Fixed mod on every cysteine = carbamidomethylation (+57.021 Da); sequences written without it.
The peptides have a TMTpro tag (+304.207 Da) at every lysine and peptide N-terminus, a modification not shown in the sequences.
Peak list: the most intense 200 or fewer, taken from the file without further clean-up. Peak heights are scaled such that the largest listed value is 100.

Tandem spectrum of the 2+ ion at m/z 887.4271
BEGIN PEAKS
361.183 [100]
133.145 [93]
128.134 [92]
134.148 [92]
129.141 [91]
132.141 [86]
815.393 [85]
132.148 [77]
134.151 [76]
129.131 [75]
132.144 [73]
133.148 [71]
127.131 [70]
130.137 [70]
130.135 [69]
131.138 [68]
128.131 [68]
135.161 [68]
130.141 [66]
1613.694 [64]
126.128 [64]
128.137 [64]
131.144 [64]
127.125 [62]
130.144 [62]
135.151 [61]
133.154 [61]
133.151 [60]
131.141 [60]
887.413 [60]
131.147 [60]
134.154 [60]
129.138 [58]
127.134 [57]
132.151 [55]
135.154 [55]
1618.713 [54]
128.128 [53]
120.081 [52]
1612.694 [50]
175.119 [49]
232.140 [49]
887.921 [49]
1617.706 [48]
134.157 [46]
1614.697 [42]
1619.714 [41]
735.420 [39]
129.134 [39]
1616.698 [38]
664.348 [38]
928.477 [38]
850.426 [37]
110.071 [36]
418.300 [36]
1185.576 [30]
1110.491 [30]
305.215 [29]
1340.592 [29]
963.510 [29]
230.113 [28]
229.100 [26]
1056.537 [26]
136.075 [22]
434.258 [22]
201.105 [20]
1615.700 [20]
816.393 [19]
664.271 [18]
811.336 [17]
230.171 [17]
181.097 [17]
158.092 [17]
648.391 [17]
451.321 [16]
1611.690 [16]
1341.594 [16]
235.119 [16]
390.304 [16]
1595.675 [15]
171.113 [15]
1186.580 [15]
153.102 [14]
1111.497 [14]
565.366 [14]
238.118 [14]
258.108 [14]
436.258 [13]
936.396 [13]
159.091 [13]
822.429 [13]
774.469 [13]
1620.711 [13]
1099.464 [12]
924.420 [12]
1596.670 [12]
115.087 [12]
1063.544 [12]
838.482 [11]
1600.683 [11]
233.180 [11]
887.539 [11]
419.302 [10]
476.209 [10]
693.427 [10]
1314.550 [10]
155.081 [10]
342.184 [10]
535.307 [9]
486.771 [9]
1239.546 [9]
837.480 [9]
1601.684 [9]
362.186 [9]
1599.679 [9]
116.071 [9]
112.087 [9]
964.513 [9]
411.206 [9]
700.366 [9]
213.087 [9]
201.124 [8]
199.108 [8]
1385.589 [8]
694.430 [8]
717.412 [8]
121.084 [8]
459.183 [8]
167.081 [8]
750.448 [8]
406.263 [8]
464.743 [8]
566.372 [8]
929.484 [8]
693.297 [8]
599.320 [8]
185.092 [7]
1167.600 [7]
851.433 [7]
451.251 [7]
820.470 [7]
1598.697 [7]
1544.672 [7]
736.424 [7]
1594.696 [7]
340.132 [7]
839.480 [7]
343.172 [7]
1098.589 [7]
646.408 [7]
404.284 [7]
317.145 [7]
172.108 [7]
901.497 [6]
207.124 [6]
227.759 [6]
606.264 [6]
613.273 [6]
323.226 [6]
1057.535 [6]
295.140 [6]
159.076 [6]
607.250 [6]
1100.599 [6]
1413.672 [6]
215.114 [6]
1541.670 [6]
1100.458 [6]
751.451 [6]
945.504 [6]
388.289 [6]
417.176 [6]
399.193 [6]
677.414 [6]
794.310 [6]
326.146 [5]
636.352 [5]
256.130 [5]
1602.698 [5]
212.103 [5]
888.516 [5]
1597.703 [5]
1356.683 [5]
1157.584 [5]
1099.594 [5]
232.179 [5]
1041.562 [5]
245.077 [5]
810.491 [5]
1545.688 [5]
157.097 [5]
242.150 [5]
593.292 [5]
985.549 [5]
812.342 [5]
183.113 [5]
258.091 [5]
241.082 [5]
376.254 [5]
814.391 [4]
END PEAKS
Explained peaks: y1+ 175.119, y2+ 232.140, y3+ 361.183, y4+ 476.209, y5+ 607.250, y6+ 664.271, y7+ 811.336, y8+ 924.420, y10+ 1239.546, y11+ 1340.592, b1+ 434.258, b2+ 535.307, b3+ 664.348, b4+ 850.426, b5+ 963.510, b7+ 1167.600, b9+ 1413.672, y1-NH3+ 158.092, y2-NH3+ 215.114, y3-H2O+ 343.172, y4-NH3+ 459.183, y7-NH3+ 794.310, b5-H2O+ 945.504, a1+ 406.263, a3+ 636.352, a4+ 822.429, int TEW 417.176, immonium R-NH3 112.087, immonium F 120.081, immonium W 159.091, whole tag 305.215, reporter 126.128, reporter 127.125, reporter 127.131, reporter 127.134, reporter 128.128, reporter 128.131, reporter 128.134, reporter 128.137, reporter 129.131, reporter 129.134, reporter 129.138, reporter 129.141, reporter 130.135, reporter 130.137, reporter 130.141, reporter 130.144, reporter 131.138, reporter 131.141, reporter 131.144, reporter 131.147, reporter 132.141, reporter 132.144, reporter 132.148, reporter 132.151, reporter 133.145, reporter 133.148, reporter 133.151, reporter 133.154, reporter 134.148, reporter 134.151, reporter 134.154, reporter 134.157, reporter 135.151, reporter 135.154, reporter 135.161, immonium F isotope 121.084, y3+ isotope 362.186, y7+ isotope 812.342, b4+ isotope 851.433, b5+ isotope 964.513, y11+ isotope 1341.594
ID: ETEWLFGMDEGR
ID confidence: secure
Modified residues: only the fixed ones
Bond coverage: 11 of 11
Source protein: eEF1A lysine and N-terminal methyltransferase (METTL13, Q8N6R0)
Stretches of unproven order: none

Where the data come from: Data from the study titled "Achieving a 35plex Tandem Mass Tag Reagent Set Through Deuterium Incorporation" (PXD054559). Biological source: Homo sapiens. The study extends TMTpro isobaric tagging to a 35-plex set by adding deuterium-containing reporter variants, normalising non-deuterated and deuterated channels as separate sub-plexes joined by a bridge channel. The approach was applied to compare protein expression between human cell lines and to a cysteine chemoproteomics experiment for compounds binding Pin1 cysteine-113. The sample: material: cells. The sample was digested using trypsin. Peptide fragmentation: HCD.